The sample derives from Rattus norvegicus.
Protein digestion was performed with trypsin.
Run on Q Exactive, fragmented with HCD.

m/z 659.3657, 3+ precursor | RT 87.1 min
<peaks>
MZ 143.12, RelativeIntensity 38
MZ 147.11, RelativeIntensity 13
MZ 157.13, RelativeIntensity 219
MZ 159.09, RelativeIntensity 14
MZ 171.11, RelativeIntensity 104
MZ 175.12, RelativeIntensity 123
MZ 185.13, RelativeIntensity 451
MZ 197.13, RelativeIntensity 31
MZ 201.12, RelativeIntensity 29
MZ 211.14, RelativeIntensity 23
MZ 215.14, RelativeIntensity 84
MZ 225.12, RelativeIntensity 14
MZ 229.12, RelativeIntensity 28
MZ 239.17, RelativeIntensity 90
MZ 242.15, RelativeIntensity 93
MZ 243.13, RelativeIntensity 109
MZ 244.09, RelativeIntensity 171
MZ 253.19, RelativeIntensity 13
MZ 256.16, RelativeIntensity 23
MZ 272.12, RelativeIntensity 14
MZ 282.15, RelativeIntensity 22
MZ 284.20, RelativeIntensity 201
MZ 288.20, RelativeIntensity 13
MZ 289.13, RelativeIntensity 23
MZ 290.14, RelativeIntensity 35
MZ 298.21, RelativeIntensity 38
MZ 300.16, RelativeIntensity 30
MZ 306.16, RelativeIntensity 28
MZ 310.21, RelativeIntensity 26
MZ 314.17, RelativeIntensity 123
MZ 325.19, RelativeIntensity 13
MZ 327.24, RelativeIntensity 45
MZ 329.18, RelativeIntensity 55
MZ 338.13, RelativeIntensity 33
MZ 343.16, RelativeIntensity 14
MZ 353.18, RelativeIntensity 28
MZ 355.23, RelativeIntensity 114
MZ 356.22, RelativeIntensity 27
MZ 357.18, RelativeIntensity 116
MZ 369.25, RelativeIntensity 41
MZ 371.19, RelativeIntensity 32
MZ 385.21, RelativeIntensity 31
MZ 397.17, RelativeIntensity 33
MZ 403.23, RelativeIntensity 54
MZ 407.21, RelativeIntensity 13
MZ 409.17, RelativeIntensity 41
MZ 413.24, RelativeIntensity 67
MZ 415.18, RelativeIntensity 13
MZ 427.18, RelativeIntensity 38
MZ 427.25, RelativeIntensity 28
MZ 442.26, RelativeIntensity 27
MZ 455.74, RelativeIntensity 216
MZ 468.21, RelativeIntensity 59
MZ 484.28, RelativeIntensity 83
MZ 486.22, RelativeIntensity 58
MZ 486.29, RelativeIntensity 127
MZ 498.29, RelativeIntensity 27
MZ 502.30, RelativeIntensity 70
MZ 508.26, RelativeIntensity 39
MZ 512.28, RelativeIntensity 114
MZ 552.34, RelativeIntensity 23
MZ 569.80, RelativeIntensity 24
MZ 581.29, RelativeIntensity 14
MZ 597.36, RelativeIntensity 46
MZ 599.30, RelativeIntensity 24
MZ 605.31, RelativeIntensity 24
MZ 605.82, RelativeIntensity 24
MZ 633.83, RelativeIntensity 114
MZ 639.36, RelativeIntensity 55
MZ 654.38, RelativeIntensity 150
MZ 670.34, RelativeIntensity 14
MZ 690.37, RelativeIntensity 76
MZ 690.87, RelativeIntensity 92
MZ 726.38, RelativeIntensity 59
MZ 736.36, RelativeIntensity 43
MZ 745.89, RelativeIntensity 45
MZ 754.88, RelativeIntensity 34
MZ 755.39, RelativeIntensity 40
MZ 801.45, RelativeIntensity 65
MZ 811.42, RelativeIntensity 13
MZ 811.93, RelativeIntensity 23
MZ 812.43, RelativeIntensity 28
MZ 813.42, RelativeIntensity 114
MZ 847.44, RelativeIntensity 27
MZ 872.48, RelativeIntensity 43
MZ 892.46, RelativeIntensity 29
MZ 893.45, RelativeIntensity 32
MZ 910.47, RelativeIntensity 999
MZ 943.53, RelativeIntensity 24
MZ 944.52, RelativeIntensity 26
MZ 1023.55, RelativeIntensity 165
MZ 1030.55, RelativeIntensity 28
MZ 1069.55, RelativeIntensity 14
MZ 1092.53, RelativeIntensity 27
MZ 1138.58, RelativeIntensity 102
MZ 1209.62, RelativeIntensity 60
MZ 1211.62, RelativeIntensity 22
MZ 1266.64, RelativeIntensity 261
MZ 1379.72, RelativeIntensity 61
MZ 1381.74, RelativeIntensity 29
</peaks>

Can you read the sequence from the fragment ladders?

The neutral mass calculated from the precursor m/z 659.3657 and charge 3+ is 1975.075 Da.

In the y series, reading runs from the C-terminus and begins at water plus a proton (19.018):
y1 175.12: +156.10 = R
y2 290.14: +115.02 = D
y3 403.23: +113.09 = L/I
y4 502.30: +99.07 = V
y5 639.36: +137.06 = H
y6 726.38: +87.02 = S
y7 813.42: +87.04 = S
y8 910.47: +97.05 = P
y9 1023.55: +113.08 = L/I
y10 1138.58: +115.03 = D
y11 1209.62: +71.04 = A
y12 1266.64: +57.02 = G
y13 1379.72: +113.08 = L/I
The whole peptide (MH+) lies 596.36 above the last y ion, matching a gap (residues unknown)

b series from the N-terminal end, starting value H+ (1.007):
b2 185.13: +184.12 = a gap that may be A + L/I (this step gives no order)
b3 284.20: +99.07 = V
b4 355.23: +71.03 = A
b6 597.36: +242.13 = a gap that may be E + L/I, or K + N (this step gives no order)

That gives (184.12 Da)VA(242.13 Da)LGADLPSSHVLDR; these steps do not settle the rest. L stands for leucine or isoleucine, which have the same mass.

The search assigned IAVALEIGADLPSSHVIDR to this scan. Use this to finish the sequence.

Gap 184.12 -> IA (184.121)
Gap 242.13 -> LE (242.127)
Its calculated mass is 1975.074 Da, and the precursor gives 1975.075.

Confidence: firm, 99%
Annotated peaks: int. AV-28 at 143.12, a2 at 157.13, int. AV at 171.11, y1 at 175.12, b2 at 185.13, int. DL-28 at 201.12, int. LP at 211.14, int. LE-28 at 215.14, int. LE-18 at 225.12, int. DL at 229.12, int. AVA at 242.15, int. LE at 243.13, int. GAD at 244.09, int. PSS at 272.12, int. EIG-18 at 282.15, b3 at 284.20, y2 at 290.14, int. EIG at 300.16, int. ALE at 314.17, a4 at 327.24, b4 at 355.23, int. IGAD at 357.18, int. EIGA at 371.19, int. LPSS at 385.21, y3 at 403.23, y7^2+ at 407.21, int. VALE at 413.24, int. ALEI at 427.25, y8^2+ at 455.74, y4 at 502.30, y9^2+ at 512.28, y10^2+ at 569.80, b6 at 597.36, y11^2+ at 605.31, y12^2+ at 633.83, y5 at 639.36, y13^2+ at 690.37, y13^2+ 13C at 690.87, y6 at 726.38, y14-18^2+ at 745.89, y14^2+ at 754.88, y14^2+ 13C at 755.39, y15^2+ at 811.42, y15^2+ 13C at 811.93, y15^2+ 13C2 at 812.43, y7 at 813.42, y8-18 at 892.46, y8-17 at 893.45, y8 at 910.47, y9 at 1023.55, y10 at 1138.58, y11 at 1209.62, y12 at 1266.64, y13 at 1379.72